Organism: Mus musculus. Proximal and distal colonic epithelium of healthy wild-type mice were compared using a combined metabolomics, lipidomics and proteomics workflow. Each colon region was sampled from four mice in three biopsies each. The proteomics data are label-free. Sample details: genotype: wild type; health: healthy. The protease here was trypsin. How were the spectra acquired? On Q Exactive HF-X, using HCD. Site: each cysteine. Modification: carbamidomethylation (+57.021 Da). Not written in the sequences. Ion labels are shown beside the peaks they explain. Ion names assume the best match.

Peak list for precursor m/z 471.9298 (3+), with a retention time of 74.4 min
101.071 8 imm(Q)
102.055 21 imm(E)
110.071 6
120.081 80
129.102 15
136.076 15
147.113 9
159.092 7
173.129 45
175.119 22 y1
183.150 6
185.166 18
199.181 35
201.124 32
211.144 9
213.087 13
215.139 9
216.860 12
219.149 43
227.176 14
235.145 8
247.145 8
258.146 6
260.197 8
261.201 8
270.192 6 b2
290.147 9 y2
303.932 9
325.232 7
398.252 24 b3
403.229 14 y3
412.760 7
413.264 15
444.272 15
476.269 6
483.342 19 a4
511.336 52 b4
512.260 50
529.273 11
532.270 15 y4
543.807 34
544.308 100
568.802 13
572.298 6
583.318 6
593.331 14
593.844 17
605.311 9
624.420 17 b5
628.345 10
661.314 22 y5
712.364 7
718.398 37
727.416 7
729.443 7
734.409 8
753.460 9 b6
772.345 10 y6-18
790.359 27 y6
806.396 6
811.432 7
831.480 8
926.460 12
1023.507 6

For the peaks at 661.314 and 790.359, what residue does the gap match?
The spacing of 129.045 matches glutamate (E), whose residue mass is 129.043.

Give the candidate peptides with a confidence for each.
RIQLLEEELDR - 99%